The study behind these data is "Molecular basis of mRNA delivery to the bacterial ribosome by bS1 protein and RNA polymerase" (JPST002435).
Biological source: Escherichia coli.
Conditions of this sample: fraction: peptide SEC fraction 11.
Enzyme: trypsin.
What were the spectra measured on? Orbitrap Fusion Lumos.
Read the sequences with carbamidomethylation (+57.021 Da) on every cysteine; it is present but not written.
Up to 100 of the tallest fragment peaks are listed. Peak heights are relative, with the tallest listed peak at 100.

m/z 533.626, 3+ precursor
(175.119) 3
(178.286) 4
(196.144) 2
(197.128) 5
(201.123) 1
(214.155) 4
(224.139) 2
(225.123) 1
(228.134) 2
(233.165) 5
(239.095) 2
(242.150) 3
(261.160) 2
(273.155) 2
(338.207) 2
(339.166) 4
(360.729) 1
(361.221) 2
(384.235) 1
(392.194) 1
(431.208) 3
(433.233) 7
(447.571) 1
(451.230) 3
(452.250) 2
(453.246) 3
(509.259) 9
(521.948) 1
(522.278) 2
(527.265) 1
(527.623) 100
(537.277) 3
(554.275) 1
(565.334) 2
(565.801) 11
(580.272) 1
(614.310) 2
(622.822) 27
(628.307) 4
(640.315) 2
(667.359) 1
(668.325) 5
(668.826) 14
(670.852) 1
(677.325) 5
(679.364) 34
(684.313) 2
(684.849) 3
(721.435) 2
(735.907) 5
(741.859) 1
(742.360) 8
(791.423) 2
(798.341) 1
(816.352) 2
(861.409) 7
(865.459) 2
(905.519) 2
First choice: QLLNLRPSPEFER
Reliability: almost certain
Modified residues: none; Source protein: Ethanolamine ammonia-lyase large subunit (eutB, P0AEJ7); Precursor neutral mass: 1597.856 Da; Order not fixed by the main ion series: P7-S8, F11-E12
Ion assignments: precursor-H2O³⁺ = 527.62 | y11²⁺ = 679.36 | y10²⁺ = 622.82 | y9²⁺ = 565.80 | y8²⁺ = 509.26 | y7 = 861.41 | y5 = 677.33 | y12²⁺ = 735.91 | a2 = 214.16 | y5²⁺ = 339.17 | y11³⁺ = 453.25 | b2 = 242.15 | y1 = 175.12 | y7²⁺ = 431.21 | y3 = 451.23 | b6-NH3 = 721.44 | y10-NH3²⁺ = 614.31 | b5-NH3 = 565.33 | b3-NH3 = 338.21 | b2-H2O = 224.14 | b6-NH3²⁺ = 361.22 | b8-NH3 = 905.52 | LN internal = 228.13 | b4-NH3 = 452.25 | NLR internal = 384.24 | y11-NH3²⁺ = 670.85 | y4 = 580.27 | b6-H2O²⁺ = 360.73 | b2-NH3 = 225.12